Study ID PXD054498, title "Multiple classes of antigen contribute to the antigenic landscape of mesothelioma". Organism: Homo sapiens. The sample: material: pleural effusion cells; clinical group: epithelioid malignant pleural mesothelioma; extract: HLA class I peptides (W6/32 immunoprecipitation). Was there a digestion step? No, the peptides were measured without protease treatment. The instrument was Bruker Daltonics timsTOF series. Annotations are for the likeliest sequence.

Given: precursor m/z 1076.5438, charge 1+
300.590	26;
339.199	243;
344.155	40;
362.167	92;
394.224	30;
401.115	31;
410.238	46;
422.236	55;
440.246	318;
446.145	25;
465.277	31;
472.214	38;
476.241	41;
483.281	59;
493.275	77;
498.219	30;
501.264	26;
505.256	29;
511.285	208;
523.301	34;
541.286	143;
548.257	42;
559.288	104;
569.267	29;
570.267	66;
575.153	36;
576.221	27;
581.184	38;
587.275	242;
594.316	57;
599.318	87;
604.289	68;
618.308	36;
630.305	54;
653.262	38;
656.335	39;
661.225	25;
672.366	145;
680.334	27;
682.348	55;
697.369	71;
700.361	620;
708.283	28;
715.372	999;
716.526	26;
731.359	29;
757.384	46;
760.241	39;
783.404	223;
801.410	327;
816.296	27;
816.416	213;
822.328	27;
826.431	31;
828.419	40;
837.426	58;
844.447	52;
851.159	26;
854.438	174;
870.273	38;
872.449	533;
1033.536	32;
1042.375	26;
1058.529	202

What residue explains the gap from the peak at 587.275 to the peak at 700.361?
The peaks are 113.086 apart, matching leucine or isoleucine (L/I) with residue mass 113.084.

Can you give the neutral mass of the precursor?
The calculation (m/z − 1.00728) × 1 returns 1075.537 Da.

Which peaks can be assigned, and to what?
618.308: y5, 715.372: y6, 816.416: y7, 362.167: b3, 587.275: b5, 700.361: b6, 801.410: b7, 872.449: b8, 697.369: y6-H2O, 569.267: b5-H2O, 682.348: b6-H2O, 783.404: b7-H2O, 854.438: b8-H2O, 559.288: a5, 672.366: a6, 844.447: a8, 1058.529: precursor-H2O, 339.199: PQI internal, 440.246: TPQI internal, 511.285: PQITA internal

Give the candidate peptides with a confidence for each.
PYTPQITAW, probability 99%

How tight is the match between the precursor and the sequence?
The theoretical value, m/z 1076.5411, yields a relative error of +2.5 ppm.

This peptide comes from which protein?
Uroplakin-3b (UPK3B, Q9BT76), residues 87 to 95.